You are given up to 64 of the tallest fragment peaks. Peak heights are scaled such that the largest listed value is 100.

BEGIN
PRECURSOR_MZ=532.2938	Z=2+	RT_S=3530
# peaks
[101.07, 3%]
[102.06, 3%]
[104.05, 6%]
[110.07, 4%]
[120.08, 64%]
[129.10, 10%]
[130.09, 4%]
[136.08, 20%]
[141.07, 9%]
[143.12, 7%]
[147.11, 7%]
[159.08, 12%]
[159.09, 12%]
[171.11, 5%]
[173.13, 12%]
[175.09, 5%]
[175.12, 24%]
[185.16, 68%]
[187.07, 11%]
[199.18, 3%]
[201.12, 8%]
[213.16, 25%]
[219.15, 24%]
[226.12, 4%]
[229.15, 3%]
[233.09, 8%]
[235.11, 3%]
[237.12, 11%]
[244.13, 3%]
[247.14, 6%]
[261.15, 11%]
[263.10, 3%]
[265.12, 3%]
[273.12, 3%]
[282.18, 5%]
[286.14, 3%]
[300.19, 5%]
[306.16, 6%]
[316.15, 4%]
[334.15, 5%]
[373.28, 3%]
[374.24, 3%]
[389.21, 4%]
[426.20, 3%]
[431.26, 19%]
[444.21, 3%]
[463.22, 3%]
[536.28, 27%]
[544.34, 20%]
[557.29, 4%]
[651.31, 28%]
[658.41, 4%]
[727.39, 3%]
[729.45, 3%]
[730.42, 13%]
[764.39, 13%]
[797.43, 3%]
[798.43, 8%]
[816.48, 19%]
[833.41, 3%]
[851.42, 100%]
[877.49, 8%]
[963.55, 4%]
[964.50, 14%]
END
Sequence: VLSLDFVDR (firm, 99%)
Formula: C48H78N12O15 | Calculated mass: 1062.5710 Da | Explained intensity: 60% | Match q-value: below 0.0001 | From protein: Enoyl-[acyl-carrier-protein] reductase, mitochondrial (LOC116288041, A0A6P8H2I7) | Protein positions: 57-65 | Measured neutral mass: 1062.573 Da | Order not shown by the fragments: V7-D8
Assigned peaks:
ion	m/z
Imm-F	120.08
internal LS-CO	173.13
y_1	175.12
a_2	185.16
internal LS	201.12
b_2	213.16
internal FV-CO	219.15
internal DF-CO	235.11
internal FV	247.14
internal DF	263.10
y_2-NH3	273.12
b_3-H2O	282.18
b_3	300.19
internal SLD	316.15
y_3	389.21
internal SLDF	463.22
y_4	536.28
y_5	651.31
y_6	764.39
y_7-H2O	833.41
y_7	851.42
y_8	964.50

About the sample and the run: The sample comes from Actinia fragacea. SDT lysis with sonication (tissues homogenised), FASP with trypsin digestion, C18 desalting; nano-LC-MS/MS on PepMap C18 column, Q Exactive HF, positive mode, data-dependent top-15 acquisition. The sample: material: nematocysts; extract: SDT buffer protein extract, trypsin digest. The proteins were cleaved with trypsin. The data come from Q Exactive HF.